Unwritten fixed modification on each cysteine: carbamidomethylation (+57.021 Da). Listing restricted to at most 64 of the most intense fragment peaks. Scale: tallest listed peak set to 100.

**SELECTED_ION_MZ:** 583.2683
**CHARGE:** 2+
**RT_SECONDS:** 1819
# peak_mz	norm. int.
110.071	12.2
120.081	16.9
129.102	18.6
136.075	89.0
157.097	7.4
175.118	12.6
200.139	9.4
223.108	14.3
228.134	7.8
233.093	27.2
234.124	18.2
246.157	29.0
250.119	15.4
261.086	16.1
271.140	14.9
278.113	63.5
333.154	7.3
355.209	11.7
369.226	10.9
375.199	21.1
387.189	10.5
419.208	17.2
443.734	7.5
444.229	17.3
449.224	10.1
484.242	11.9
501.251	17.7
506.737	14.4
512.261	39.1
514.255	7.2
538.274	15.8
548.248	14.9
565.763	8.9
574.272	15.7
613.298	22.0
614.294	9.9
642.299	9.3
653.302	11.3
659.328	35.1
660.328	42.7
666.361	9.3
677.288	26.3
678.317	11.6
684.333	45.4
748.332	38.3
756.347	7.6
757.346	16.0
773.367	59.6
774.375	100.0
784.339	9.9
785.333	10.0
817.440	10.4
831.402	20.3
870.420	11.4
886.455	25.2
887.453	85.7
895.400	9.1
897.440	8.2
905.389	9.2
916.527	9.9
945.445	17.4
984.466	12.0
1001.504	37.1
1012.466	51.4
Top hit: GVNFAEEPM[Oxidation]R
ID confidence: very likely, 90%
Not ruled out: n/a
Modified residues: oxidation on M9
Monoisotopic mass: 1164.5234 Da
Source protein: cAMP-dependent protein kinase type II-beta regulatory subunit (Prkar2b, P12369)
Location: 73-82
Observed mass: 1164.522 Da
Order not fixed by the main ion series: G1-V2, P8-M9
Matched peaks:
684.33 → y_6-CH4SO+
748.33 → y_6+
677.29 → y_5+
613.30 → y_5-CH4SO+
831.40 → y_7-CH4SO+
129.10 → a_2+
945.45 → y_8-CH4SO+
419.21 → y_3+
120.08 → immonium F
574.27 → p-H2O++
271.14 → b_3+
548.25 → y_4+
175.12 → y_1+
355.21 → y_3-CH4SO+
895.40 → y_7+
157.10 → b_2+
Apparently also in the isolation window: YNLNFHEAR [z=2] - y_2+ 246.16, b_2+ 278.11, y_3+ 375.20, y_4+ 512.26, y_5+ 659.33, y_6+ 773.37, y_7+ 886.46

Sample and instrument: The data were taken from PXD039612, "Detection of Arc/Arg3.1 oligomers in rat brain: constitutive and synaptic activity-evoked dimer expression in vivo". This one is from Rattus norvegicus. The digest was prepared with trypsin. Measured on Orbitrap Exploris 480 (HCD).